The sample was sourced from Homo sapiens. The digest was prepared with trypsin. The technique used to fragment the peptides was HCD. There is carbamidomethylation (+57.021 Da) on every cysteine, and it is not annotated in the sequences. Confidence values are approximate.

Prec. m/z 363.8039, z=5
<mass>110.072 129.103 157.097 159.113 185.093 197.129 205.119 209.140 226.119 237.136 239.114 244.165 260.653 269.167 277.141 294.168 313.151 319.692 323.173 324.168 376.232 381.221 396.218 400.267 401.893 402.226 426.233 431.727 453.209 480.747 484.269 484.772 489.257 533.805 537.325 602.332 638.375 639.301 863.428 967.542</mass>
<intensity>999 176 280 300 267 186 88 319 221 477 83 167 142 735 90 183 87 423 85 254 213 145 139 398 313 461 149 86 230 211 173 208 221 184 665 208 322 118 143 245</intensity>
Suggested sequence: SPQLSVHVTDLTHRPK (prob. 0.99)
Mods: none; Chemical formula: C79H131N25O24; Precursor mass error: +1.8 ppm; Matched intensity: 83%; Bond coverage: 11 of 15; Protein match: Myeloid cell surface antigen CD33 (CD33, P20138); Position in protein: 131-146; Observed mass: 1813.983 Da; Order not fixed by the main ion series: S1-P2, S5-V6, T9-D10, P15-K16
Peak identities:
  110.072 Imm-H
  269.167 y4²⁺
  537.325 y4
  237.136 internal VH
  402.226 y10³⁺ M+1
  319.692 y5²⁺
  400.267 y3
  638.375 y5
  209.140 internal VH-CO
  401.893 y10³⁺
  157.097 a2
  185.093 b2
  324.168 internal SVH
  967.542 y8
  453.209 internal HVTD
  226.119 internal PQ
  376.232 y6²⁺
  602.332 y10²⁺
  484.772 y8²⁺ M+1
  533.805 y9²⁺
  294.168 internal HR
  129.103 y1-H2O
  484.269 y8²⁺
  244.165 y2
  426.233 b4
  260.653 y4-NH3²⁺
  313.151 b3
  239.114 internal TH